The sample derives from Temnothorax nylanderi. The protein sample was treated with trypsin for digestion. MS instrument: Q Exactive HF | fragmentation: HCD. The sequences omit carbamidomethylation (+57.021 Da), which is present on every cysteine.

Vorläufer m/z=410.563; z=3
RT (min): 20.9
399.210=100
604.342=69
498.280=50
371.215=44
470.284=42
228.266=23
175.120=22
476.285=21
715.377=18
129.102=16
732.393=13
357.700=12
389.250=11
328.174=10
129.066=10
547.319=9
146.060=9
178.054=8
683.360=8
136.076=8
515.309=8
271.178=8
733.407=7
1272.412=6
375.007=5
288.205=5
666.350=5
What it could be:
* RGGGAVQGASTIR (very high, 99%)
Chemical formula: C49H88N20O17
Calculated mass: 1228.6636 Da
Explained intensity: 83%
Bond coverage: 9 of 12
Precursor neutral mass: 1228.667 Da
Residues the ladder does not order: R1-G4
Annotation: [(175.120, "y1"), (288.205, "y2"), (389.250, "y3"), (476.285, "y4"), (547.319, "y5"), (604.342, "y6"), (732.393, "y7"), (328.174, "b4"), (399.210, "b5"), (498.280, "b6"), (683.360, "b8"), (271.178, "y2-NH3"), (715.377, "y7-NH3"), (357.700, "y7-H2O 2+"), (371.215, "a5"), (470.284, "a6"), (129.066, "int GA")]